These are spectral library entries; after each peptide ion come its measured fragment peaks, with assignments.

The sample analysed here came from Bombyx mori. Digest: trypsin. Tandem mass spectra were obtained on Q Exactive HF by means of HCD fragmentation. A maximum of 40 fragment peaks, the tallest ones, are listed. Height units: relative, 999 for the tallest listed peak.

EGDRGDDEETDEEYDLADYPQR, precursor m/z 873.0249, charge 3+
136.076	528 [immonium Y]
175.119	229 [y1]
217.082	151 [internal TD]
245.077	177 [internal DE]
259.093	130 [internal EE]
279.098	110 [internal YD]
346.125	84 [internal ETD]
374.120	92 [internal DEE]
383.204	136 [y3-NH3]
400.231	811 [y3]
563.294	999 [y4]
610.222	166 [b11(2+)]
674.743	194 [b12(2+)]
678.321	749 [y5]
727.264	112 [b7-H2O]
730.258	90 [b13-H2O(2+)]
739.264	338 [b13(2+)]
745.275	226 [b7]
749.358	992 [y6]
820.796	100 [b14(2+)]
856.308	126 [b8-H2O]
862.442	473 [y7]
867.350	81 [precursor-NH3(3+)]
878.310	440 [b15(2+)]
934.852	173 [b16(2+)]
970.371	130 [b17(2+)]
977.470	685 [y8]
985.350	130 [b9-H2O]
1003.361	407 [b9]
1027.884	201 [b18(2+)]
1086.398	120 [b10-H2O]
1104.409	211 [b10]
1109.414	92 [b19(2+)]
1140.534	474 [y9]
1201.425	112 [b11-H2O]
1219.436	346 [b11]
1269.577	148 [y10]
1348.480	245 [b12]
1477.521	312 [b13]
1755.611	97 [b15]
Confidence: 99%

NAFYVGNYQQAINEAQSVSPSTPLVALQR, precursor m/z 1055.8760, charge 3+
120.081	386 [immonium F]
126.055	54
129.103	92
136.076	185 [immonium Y]
138.055	73
158.093	71 [a2]
159.092	50
169.098	51
175.120	111 [y1]
186.088	77 [b2]
204.088	78
216.099	48 [internal QS]
244.094	105 [internal NE]
315.130	68 [internal NEA]
333.157	296 [b3]
487.300	139 [y4]
496.221	138 [b4]
541.324	107 [y10(2+)]
584.840	84 [y11(2+)]
595.290	108 [b5]
796.507	314 [y7]
838.446	58
897.555	56 [y8]
929.417	65 [b8]
940.935	76
949.941	54
984.588	66 [y9]
990.469	66
1036.485	72
1043.493	55
1057.504	187
1064.621	58 [y10-NH3]
1081.641	883 [y10]
1168.673	999 [y11]
1185.537	59 [b10]
1256.573	76 [b11]
1267.744	148 [y12]
1354.780	175 [y13]
1369.659	136 [b12]
1482.836	55 [y14]
Confidence: 99%